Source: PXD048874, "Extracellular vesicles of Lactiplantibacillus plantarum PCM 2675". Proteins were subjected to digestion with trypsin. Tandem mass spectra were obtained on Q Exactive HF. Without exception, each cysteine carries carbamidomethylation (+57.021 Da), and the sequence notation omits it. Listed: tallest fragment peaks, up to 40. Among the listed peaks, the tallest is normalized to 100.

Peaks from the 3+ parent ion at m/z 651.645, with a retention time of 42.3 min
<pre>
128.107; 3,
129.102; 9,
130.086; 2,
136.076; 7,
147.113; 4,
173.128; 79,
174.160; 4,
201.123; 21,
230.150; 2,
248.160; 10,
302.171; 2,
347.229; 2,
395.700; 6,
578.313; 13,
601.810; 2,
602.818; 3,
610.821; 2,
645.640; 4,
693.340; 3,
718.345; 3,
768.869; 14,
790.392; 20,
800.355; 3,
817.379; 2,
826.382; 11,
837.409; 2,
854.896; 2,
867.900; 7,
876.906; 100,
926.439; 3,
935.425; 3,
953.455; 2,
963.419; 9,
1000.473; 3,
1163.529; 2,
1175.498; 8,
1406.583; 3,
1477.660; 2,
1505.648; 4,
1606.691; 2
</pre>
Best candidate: TVTDTYRYYPDSGSVTK
Confidence: 99%
PTMs: none | Formula: C86H129N21O31 | Monoisotopic mass: 1951.9163 Da | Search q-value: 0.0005
Interpreted peaks:
- 129.102: y1-H2O
- 130.086: y1-NH3
- 136.076: immonium Y
- 147.113: y1
- 173.128: a2
- 201.123: b2
- 230.150: y2-H2O
- 248.160: y2
- 302.171: b3
- 347.229: y3
- 395.700: y8++
- 578.313: y6
- 645.640: prec-H2O+++
- 693.340: y7
- 718.345: y12++
- 768.869: y13++
- 790.392: y8
- 817.379: y14-H2O++
- 826.382: y14++
- 837.409: b7
- 867.900: y15-H2O++
- 876.906: y15++
- 926.439: y16++
- 953.455: y9
- 1000.473: b8
- 1163.529: b9
- 1606.691: b14